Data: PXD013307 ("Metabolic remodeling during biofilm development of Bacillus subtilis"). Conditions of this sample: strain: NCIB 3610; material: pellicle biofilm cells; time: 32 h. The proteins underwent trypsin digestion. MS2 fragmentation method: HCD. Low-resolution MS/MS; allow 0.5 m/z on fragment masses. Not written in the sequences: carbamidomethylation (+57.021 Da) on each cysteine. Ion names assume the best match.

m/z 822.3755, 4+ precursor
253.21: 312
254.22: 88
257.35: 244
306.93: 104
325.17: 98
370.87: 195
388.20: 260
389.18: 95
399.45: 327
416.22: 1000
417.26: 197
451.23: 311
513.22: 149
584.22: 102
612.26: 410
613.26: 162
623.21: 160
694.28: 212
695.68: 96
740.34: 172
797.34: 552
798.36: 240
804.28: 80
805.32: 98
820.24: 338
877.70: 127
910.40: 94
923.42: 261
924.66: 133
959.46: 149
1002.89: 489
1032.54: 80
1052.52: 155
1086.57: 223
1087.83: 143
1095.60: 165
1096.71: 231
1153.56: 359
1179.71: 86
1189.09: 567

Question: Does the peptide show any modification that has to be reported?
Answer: Yes, the peptide has cyclisation to pyroglutamate on the N-terminus.

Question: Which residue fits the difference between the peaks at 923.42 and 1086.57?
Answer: gap=163.15; residue=tyrosine (Y); residue mass=163.06

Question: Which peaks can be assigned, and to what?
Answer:
y(3)	451.23
y(10)^2	612.26
y(5)	623.21
y(6)	694.28
y(7)-H2O	804.28
y(7)-NH3	805.32
y(14)^2	877.70
y(8)	923.42
y(16)^2	1002.89
b(19)^2	1032.54
y(9)	1086.57
y(18)^2	1095.60
y(20)-H2O^2	1179.71

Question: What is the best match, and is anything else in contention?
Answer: (pyro)-QAAYPVQGIADSVSYDHYDHYTQAGDLYR
ID confidence: 99%

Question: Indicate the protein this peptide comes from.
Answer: Vegetative catalase (katA, P26901), residues 398 to 426.

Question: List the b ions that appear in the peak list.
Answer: b19.